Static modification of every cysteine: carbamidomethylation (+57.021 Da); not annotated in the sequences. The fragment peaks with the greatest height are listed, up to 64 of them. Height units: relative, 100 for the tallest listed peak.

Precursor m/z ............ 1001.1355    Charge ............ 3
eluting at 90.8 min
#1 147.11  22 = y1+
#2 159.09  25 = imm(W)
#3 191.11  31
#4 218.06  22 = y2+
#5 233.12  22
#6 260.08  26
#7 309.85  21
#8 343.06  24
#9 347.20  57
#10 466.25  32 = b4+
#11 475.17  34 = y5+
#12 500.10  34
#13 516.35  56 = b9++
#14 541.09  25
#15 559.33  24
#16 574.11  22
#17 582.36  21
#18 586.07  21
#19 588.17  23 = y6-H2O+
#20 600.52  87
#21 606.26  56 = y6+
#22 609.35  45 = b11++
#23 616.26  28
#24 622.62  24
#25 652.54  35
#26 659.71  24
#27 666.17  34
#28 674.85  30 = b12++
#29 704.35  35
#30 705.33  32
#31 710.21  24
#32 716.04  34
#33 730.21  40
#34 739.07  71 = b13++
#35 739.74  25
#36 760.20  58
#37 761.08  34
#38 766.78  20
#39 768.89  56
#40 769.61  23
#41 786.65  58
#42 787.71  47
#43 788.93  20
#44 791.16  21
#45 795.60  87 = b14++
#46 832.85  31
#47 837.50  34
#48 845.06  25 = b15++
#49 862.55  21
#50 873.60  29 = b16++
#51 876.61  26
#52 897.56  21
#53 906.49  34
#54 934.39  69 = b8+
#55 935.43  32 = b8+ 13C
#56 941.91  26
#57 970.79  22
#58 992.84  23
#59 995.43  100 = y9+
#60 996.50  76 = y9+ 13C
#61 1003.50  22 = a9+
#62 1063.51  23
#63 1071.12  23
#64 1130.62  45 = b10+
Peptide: AAWHPLEEPVSMQLVGCTPYEMGEAAK [99%]
PTMs: only the fixed ones
Formula: C132H201N33O41S3
Precursor mass error: +0.9 ppm
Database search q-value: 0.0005
Observed mass: 3000.385 Da
Residues whose order the peaks leave open: A1-H4, P5-E8, C17-T18, P19-E21, G23-A25

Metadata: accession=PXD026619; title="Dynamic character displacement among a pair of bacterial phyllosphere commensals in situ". Organisms in this study: Rhizobium sp. Leaf68 and Sphingomonas sp. Leaf257. Two leaf commensal bacteria, Sphingomonas Leaf257 and Rhizobium Leaf68, were recovered from Arabidopsis phyllosphere after mono- or co-colonization and their proteomes compared. Growth on agar served as a reference to in planta conditions. The aim was to test whether co-occurrence shifts proteome allocation. The peptides come from proteins digested with trypsin. The measurements used Orbitrap Fusion as the mass spectrometer and HCD for fragmentation. The fragment scans are low resolution (about ±0.5 m/z).